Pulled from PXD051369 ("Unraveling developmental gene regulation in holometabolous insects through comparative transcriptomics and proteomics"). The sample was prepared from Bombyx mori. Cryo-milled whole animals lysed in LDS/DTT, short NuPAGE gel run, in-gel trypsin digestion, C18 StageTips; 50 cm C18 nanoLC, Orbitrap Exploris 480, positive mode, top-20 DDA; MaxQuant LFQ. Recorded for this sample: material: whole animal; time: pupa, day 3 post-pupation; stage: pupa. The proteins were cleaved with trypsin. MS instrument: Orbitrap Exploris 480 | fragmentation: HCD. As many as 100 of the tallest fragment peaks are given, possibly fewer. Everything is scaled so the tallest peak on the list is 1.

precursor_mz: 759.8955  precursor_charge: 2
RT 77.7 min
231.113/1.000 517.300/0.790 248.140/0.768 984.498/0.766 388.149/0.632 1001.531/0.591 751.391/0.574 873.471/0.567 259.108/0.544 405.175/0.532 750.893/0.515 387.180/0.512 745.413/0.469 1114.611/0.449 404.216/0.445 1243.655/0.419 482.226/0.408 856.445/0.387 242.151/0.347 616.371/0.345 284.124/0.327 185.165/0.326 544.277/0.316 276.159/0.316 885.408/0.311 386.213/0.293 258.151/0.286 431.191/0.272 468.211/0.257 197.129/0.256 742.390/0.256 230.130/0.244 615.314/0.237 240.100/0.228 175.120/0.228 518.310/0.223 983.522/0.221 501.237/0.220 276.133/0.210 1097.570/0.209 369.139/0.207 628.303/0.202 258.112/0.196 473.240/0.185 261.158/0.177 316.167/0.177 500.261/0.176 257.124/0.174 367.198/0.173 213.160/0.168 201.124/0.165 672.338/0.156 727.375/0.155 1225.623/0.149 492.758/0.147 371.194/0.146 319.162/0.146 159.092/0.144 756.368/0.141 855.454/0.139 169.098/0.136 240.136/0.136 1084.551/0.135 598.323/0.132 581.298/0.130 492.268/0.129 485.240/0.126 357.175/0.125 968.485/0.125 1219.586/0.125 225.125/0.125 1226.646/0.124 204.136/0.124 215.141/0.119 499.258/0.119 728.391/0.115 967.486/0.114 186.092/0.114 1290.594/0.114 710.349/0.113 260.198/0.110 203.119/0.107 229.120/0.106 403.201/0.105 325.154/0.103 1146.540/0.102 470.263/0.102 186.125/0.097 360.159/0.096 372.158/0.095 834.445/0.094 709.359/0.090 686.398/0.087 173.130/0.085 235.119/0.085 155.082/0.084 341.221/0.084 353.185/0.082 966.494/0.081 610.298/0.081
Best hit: QFEIQQEVLQEK - firm
Formula: C67H107N17O23 | Precursor error: +2.5 ppm | Bonds covered: 9 of 11 | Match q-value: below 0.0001
Ion assignments: 276.159 [y2] | 404.216 [y3] | 517.300 [y4] | 616.371 [y5] | 745.413 [y6] | 873.471 [y7] | 1001.531 [y8] | 1114.611 [y9] | 276.133 [b2] | 405.175 [b3] | 1243.655 [b10] | 728.391 [y6-NH3] | 855.454 [y7-H2O] | 856.445 [y7-NH3] | 983.522 [y8-H2O] | 492.268 [y8-H2O²⁺] | 492.758 [y8-NH3²⁺] | 1226.646 [y10-NH3] | 259.108 [b2-NH3] | 388.149 [b3-NH3] | 501.237 [b4-NH3] | 628.303 [b5-H2O] | 756.368 [b6-H2O] | 885.408 [b7-H2O] | 984.498 [b8-H2O] | 1097.570 [b9-H2O] | 1225.623 [b10-H2O] | 248.140 [a2] | 750.893 [prec-H2O²⁺] | 751.391 [prec-NH3²⁺] | 185.165 [internal VL-CO] | 201.124 [internal EV-CO] | 213.160 [internal VL] | 229.120 [internal EV] | 242.151 [internal IQ] | 257.124 [internal QQ] | 341.221 [internal VLQ] | 353.185 [internal EIQ-H2O] | 371.194 [internal EIQ] | 470.263 [internal QEVL] | 485.240 [internal QQEV]